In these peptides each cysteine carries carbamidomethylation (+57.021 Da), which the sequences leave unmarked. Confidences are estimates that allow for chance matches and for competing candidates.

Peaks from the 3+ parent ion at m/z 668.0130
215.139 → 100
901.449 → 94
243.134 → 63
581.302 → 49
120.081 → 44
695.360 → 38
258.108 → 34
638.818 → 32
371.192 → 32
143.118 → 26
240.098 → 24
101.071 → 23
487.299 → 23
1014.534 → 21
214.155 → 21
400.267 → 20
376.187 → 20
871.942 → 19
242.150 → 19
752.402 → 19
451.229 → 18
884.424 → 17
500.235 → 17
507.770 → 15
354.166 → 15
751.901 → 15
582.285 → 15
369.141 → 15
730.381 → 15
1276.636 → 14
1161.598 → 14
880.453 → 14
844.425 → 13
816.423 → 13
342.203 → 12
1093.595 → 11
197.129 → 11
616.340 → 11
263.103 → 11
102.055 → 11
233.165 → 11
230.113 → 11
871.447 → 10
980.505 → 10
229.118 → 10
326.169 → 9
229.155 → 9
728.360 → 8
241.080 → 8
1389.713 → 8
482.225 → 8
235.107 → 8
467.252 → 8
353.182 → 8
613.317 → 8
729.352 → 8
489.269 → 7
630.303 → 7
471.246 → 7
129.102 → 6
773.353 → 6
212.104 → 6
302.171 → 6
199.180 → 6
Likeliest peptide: LEQEILDFIGNNESPRK
P(correct): 0.99
Elemental formula: C87H140N24O30
Theoretical neutral mass: 2001.0167 Da
Explained intensity: 82%
Source protein: R3H domain-containing protein 1 (R3HDM1, Q15032)
Species: Homo sapiens
Precursor neutral mass: 2001.017 Da
Peaks accounted for: 400.267 -> y3 | 487.299 -> y4 | 616.340 -> y5 | 730.381 -> y6 | 844.425 -> y7 | 901.449 -> y8 | 451.229 -> y8(2+) | 1014.534 -> y9 | 507.770 -> y9(2+) | 1161.598 -> y10 | 581.302 -> y10(2+) | 1276.636 -> y11 | 638.818 -> y11(2+) | 1389.713 -> y12 | 695.360 -> y12(2+) | 751.901 -> y13(2+) | 816.423 -> y14(2+) | 880.453 -> y15(2+) | 243.134 -> b2 | 371.192 -> b3 | 500.235 -> b4 | 613.317 -> b5 | 129.102 -> y1-18 | 884.424 -> y8-17 | 630.303 -> y11-17(2+) | 871.447 -> y15-18(2+) | 871.942 -> y15-17(2+) | 353.182 -> b3-18 | 354.166 -> b3-17 | 482.225 -> b4-18 | 215.139 -> a2 | 229.118 -> int(LD) | 230.113 -> int(EQ-28) | 235.107 -> int(DF-28) | 240.098 -> int(EQ-18) | 258.108 -> int(EQ) | 263.103 -> int(DF) | 342.203 -> int(ILD) | 376.187 -> int(LDF) | 471.246 -> int(EILD) | 489.269 -> int(ILDF) | 101.071 -> immonium Q | 102.055 -> immonium E | 120.081 -> immonium F | 752.402 -> y13(2+) M+1

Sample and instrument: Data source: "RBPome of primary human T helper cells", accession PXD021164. Derived from Homo sapiens. The study maps RNA-binding proteins (the RBPome) of primary T helper cells by UV crosslinking followed by oligo-dT RNA interactome capture and orthogonal organic phase separation. This human RNA interactome capture subset compares UV-crosslinked with non-crosslinked CD4+ T cell blasts cultured under TH0 conditions from separate donors, plus one induced regulatory T cell sample. enzyme=trypsin. The measurements used Q Exactive HF as the mass spectrometer and HCD for fragmentation.